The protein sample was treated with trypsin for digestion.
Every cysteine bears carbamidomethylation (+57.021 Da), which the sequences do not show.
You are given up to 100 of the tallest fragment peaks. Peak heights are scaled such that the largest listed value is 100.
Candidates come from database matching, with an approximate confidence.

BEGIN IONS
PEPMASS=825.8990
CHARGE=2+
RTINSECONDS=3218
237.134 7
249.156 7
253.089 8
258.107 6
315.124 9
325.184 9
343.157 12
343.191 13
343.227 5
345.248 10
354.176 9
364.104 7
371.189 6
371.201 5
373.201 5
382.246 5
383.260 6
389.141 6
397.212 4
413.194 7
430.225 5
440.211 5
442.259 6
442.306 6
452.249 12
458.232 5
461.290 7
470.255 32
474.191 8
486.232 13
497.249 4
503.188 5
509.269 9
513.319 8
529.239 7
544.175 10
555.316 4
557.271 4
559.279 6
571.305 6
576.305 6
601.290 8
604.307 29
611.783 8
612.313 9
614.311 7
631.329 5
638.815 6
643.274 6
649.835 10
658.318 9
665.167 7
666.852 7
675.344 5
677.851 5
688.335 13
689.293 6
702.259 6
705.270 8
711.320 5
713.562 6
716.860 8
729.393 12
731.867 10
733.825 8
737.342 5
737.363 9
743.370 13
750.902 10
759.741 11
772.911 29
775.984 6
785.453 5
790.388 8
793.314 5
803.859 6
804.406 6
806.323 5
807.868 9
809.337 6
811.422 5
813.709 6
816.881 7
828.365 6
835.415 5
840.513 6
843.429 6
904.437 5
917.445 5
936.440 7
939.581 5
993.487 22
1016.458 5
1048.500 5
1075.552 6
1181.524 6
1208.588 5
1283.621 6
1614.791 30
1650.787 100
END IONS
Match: EAGIVGMGGAGFPTCVK - 90%
Mods: only the fixed ones
Monoisotopic mass: 1649.7905 Da
Cleavages seen: 6 of 16
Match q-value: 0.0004
Fragment assignments: 258.107 is b(3)+; 371.189 is b(4)+; 452.249 is b(5)-H2O+; 470.255 is b(5)+; 497.249 is y(10)++; 509.269 is b(6)-H2O+; 604.307 is y(5)+; 658.318 is b(7)+; 688.335 is y(14)-H2O++; 716.860 is y(15)-H2O++; 790.388 is y(7)-H2O+; 816.881 is precursor-H2O++; 936.440 is y(9)+; 993.487 is y(10)+; 1181.524 is y(12)+; 1650.787 is precursor+